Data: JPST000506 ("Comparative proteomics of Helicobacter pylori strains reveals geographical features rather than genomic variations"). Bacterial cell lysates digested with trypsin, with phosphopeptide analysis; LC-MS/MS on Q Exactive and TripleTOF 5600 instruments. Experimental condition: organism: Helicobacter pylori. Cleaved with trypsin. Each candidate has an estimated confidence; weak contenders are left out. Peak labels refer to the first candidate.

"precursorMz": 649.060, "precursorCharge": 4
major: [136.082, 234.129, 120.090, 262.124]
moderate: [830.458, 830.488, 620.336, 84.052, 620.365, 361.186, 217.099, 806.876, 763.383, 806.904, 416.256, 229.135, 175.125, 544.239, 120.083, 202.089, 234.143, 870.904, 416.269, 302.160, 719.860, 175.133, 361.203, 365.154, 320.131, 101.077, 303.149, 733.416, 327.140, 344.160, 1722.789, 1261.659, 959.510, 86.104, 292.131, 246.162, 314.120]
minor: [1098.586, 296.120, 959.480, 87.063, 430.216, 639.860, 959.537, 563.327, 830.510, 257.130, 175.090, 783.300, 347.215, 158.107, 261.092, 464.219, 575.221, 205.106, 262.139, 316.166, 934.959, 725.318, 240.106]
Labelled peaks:
120.083  Imm-F
175.125  y1
229.135  y2-NH3
234.129  a2
246.162  y2
262.124  b2
292.131  YQ internal
302.160  y6-NH3^2
344.160  b3-NH3
361.186  b3
416.256  y4
430.216  b4-H2O
464.219  VSNY internal
544.239  b5-H2O
563.327  y5
620.365  y6
639.860  y11^2
719.860  y12^2
725.318  b6
733.416  y7
763.383  y13^2
806.904  y14^2
830.488  y8
870.904  y15^2
934.959  y16^2
959.537  y9
1098.586  y10-NH3
1261.659  y11-NH3
1722.789  y15-H2O
Possible sequences:
* NFVSNYQQSSC[Carbamidomethyl]YREPLGFGIAR - very strong
Formula: C114H169N33O35S
Monoisotopic mass: 2592.2180 Da
Matched intensity: 48%
Bonds covered: 16 of 21
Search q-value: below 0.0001
From protein: 2,3,4,5-tetrahydropyridine-2,6-carboxylate N-succinyltransferase (F7218_07465, A0A1Q2QF66)
Protein positions: 7-28
Observed mass: 2592.211 Da
Residues the ladder does not order: N1-F2, S4-Y6, Y12-R13, G19-I20